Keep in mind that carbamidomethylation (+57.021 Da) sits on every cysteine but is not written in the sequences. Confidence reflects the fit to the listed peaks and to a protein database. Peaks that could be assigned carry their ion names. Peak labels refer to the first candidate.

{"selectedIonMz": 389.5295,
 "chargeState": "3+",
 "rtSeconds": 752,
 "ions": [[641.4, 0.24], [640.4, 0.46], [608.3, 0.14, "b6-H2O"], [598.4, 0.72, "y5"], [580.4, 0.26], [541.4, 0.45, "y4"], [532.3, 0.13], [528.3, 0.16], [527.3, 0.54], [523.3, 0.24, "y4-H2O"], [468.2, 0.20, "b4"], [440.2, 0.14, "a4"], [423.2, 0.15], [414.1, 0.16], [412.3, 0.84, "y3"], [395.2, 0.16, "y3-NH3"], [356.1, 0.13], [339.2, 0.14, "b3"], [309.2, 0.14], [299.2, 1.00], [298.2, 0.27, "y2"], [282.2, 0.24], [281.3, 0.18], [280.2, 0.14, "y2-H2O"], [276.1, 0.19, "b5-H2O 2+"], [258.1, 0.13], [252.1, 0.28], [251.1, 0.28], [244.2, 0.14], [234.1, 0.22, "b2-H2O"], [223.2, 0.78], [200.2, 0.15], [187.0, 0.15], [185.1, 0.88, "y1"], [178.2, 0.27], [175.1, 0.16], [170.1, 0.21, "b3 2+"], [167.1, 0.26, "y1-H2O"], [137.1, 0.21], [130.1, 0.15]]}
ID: K[Label:13C(6)15N(2)]DSETGENIR[Label:13C(6)15N(4)]
Posterior probability: 99%
Chemical formula: C33[13C]12H77N9[15N]6O20
Calculated mass: 1165.5694 Da
Share of listed intensity explained: 44%
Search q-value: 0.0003
Residues the ladder does not order: K1-S3

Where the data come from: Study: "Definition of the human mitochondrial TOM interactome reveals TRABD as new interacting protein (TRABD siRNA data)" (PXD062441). Organism: Homo sapiens. Recorded for this sample: strain: HEK293 Flp-In T-REx; material: whole cell lysate; medium: SILAC DMEM high glucose with 10% dialyzed FBS; time: 72 h after siRNA transfection; silac mix: TRABD siRNA versus non-targeting siRNA. Protease used: trypsin. Instrument and fragmentation method: Orbitrap Ascend, HCD. Low-resolution MS/MS; allow 0.5 m/z on fragment masses.